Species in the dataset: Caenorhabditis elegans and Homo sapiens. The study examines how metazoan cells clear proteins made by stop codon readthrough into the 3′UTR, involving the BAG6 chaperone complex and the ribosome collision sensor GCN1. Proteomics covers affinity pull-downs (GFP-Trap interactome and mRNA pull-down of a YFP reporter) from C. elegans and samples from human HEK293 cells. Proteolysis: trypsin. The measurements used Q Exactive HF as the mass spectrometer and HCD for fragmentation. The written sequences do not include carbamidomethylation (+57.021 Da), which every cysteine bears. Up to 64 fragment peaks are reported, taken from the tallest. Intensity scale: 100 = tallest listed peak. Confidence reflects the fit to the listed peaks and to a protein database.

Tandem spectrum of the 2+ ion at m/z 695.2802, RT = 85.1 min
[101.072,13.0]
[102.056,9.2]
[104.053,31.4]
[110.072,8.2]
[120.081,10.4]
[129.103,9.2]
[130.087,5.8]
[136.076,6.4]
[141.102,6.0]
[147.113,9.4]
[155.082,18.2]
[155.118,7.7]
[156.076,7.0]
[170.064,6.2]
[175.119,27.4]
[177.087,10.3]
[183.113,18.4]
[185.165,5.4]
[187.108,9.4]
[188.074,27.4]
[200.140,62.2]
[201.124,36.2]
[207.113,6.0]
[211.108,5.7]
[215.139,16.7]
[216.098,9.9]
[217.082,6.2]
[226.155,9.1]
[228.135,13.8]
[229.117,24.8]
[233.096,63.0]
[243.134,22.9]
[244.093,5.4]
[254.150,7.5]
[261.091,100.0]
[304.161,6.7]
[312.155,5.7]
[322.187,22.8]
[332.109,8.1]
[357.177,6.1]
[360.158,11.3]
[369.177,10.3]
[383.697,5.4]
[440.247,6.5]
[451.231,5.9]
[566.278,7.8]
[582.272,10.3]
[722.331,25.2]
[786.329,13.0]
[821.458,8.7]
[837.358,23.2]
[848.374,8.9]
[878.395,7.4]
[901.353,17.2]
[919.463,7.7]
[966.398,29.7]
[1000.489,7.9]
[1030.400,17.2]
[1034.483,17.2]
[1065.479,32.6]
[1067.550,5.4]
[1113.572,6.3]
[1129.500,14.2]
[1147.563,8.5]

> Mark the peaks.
[(175.119, "y1"), (322.187, "y2"), (451.231, "y3"), (582.272, "y4"), (786.329, "y6"), (901.353, "y7"), (1030.400, "y8"), (261.091, "b2"), (360.158, "b3"), (722.331, "y6-CH4SO"), (837.358, "y7-CH4SO"), (966.398, "y8-CH4SO"), (233.096, "a2"), (102.056, "immonium E"), (104.053, "immonium M"), (120.081, "immonium F")]

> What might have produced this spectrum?
  MEVEDGM[Oxidation]MEFR (prob. 95%)
  MEVEDGMM[Oxidation]EFR (prob. 5%)